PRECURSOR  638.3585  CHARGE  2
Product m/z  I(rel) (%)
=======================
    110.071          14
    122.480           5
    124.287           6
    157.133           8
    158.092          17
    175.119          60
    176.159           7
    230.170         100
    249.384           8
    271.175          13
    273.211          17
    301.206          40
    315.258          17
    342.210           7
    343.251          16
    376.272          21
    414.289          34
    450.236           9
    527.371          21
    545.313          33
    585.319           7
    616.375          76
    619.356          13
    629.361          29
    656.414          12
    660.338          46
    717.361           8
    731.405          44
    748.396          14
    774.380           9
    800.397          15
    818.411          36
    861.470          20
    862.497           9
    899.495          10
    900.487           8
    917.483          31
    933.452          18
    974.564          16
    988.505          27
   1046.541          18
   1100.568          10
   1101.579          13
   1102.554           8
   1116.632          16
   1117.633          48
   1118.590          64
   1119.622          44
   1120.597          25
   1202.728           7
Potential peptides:
* [+229.1629]-LSDDGTVALR (confidence 99%)
Modifications: a TMT 6/10/11-plex tag on the N-terminus
Theoretical neutral mass: 1274.7033 Da
Share of listed intensity explained: 53%
Observed mass: 1274.702 Da
Order not shown by the fragments: S2-D3
Identified fragments: 158.092: y1-NH3 | 175.119: y1 | 230.170: cleaved tag | 271.175: y2-NH3 | 315.258: a1 | 342.210: y3-NH3 | 343.251: b1 | 545.313: b3 | 616.375: y6 | 629.361: parent-H2O++ | 660.338: b4 | 717.361: b5 | 731.405: y7 | 800.397: b6-H2O | 818.411: b6 | 917.483: b7 | 933.452: y9 | 988.505: b8 | 1101.579: b9

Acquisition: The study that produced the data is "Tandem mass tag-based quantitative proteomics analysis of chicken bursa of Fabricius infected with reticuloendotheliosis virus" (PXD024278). The sample under study is from Gallus gallus. The sample: strain: specific-pathogen-free chicken; material: bursa of Fabricius; fraction: 8. Protease used: trypsin. The measurements used Q Exactive Plus as the mass spectrometer and HCD for fragmentation.